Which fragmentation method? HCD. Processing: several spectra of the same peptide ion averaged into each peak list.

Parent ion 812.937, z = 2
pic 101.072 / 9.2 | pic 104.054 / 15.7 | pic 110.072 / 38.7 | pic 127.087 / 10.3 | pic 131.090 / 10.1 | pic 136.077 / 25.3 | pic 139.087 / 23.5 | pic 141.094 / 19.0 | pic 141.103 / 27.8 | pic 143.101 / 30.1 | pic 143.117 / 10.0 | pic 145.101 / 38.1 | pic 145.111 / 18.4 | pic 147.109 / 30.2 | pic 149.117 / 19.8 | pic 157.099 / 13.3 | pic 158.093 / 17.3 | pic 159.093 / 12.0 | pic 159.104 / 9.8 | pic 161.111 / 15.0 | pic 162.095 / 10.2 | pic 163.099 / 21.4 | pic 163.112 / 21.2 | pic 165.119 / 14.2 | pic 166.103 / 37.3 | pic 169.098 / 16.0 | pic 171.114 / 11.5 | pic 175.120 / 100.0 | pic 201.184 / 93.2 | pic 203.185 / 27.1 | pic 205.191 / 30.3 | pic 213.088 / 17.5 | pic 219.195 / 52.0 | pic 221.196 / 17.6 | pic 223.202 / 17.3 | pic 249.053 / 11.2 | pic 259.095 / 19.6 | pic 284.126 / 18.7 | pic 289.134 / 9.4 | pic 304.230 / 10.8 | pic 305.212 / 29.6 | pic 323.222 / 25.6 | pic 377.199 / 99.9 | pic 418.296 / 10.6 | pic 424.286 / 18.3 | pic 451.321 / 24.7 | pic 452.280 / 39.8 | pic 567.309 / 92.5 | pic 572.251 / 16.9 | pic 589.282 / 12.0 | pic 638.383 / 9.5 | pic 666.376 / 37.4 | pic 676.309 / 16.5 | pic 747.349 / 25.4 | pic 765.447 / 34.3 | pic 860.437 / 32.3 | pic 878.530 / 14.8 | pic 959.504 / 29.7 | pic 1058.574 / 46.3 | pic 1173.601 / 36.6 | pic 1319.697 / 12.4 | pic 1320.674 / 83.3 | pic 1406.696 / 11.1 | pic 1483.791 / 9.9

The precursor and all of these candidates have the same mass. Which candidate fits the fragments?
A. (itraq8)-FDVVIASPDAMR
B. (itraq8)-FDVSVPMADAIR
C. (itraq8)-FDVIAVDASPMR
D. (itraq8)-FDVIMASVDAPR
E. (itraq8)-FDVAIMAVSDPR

Option A.

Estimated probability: 99%
Labelled peaks: y1 (175.120), y3 (377.199), y5 (589.282), y6 (676.309), y7 (747.349), y8 (860.437), y9 (959.504), y10 (1058.574), y11 (1173.601), b1 (452.280), b2 (567.309), b3 (666.376), b4 (765.447), b5 (878.530), b10 (1319.697), y1-NH3 (158.093), y2-NH3 (289.134), y5-NH3 (572.251), a1 (424.286), a3 (638.383), int. PD (213.088), int. PDA (284.126), imm. M (104.054), intact tag (305.212)